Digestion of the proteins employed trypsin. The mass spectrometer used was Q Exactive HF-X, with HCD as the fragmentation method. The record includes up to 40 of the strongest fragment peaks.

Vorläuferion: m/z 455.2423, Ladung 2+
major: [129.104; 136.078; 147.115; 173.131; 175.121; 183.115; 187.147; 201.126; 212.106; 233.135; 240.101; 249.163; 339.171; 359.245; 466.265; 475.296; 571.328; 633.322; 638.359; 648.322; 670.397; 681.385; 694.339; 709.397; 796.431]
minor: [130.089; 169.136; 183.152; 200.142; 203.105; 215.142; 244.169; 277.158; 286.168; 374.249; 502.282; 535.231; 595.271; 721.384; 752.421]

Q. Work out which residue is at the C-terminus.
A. Arginine, symbol R.

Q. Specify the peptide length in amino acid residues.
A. Residue count: 7.

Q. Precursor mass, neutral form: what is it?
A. It comes to 908.470 Da, via (m/z − 1.00728) × 2.

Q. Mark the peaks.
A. 175.121 [y1 +R], 502.282 [y4 +VNN], 633.322 [y5 +M], 277.158 [b2 +YL], 249.163 [a2], 136.078 [Imm-Y]

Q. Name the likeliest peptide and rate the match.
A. YLMVNNR (confidence 0.90)

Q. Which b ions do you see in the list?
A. b2.